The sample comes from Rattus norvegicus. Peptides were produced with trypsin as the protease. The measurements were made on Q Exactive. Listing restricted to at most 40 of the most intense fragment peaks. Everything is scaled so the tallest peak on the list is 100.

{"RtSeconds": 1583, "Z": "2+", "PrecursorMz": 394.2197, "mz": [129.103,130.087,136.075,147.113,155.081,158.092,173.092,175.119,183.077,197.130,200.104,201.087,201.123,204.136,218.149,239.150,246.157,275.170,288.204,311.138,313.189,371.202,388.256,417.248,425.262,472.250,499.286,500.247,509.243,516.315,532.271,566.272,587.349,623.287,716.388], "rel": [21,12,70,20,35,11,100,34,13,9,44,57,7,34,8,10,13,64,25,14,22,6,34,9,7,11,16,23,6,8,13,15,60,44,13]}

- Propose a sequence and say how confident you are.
  AEAQIAGK
Probability correct: 99%

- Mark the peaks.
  {"y1": 147.113, "y2": 204.136, "y3": 275.170, "y4": 388.256, "y5": 516.315, "y6": 587.349, "y7": 716.388, "b2": 201.087, "y1-18": 129.103, "y1-17": 130.087, "y5-17": 499.286, "b2-18": 183.077, "a2": 173.092, "int AQ": 200.104, "int AQI": 313.189}